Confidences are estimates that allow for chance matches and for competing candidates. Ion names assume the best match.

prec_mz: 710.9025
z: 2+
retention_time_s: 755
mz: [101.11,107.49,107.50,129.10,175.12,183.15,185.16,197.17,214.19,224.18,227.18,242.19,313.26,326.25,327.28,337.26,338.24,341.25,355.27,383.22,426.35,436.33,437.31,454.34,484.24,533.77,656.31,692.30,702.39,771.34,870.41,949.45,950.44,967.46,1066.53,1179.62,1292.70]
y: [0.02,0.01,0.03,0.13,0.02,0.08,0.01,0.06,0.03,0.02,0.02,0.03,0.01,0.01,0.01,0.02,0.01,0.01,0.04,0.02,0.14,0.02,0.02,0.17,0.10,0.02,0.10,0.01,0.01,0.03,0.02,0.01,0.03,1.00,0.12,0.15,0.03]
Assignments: 967.46 = y9; 454.34 = b4; 1179.62 = y11; 426.35 = a4; 1066.53 = y10; 484.24 = y9++; 656.31 = y6; 355.27 = b3; 771.34 = y7; 1292.70 = y12; 214.19 = a2; 242.19 = b2; 950.44 = y9-NH3; 870.41 = y8; 227.18 = internal IL; 337.26 = b3-H2O; 436.33 = b4-H2O; 383.22 = y3; 101.11 = a1; 437.31 = b4-NH3; 175.12 = y1; 224.18 = b2-H2O; 533.77 = y10++; 327.28 = a3; 949.45 = y9-H2O; 326.25 = internal ILV; 338.24 = b3-NH3; 702.39 = precursor-NH3++
Assignment: KILVPVDGSEHAR [99%]
PTMs: none | Share of listed intensity explained: 86% | Cleavages seen: 9 of 12 | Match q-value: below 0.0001 | From protein: Universal stress protein family (DVU_0893, Q72DN6) | Location: 25-37 | Organism: Nitratidesulfovibrio vulgaris | Residues whose order the peaks leave open: G8-E10, H11-A12

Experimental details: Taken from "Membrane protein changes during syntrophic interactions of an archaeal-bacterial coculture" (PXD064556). The study's record names Nitratidesulfovibrio vulgaris str. Hildenborough and Methanococcus maripaludis S2. Sample conditions: material: whole cells; medium: CCMA medium, anaerobic, 37 °C; time: stationary phase. Digestion: trypsin. Recorded with HCD fragmentation (instrument: Orbitrap Exploris 480).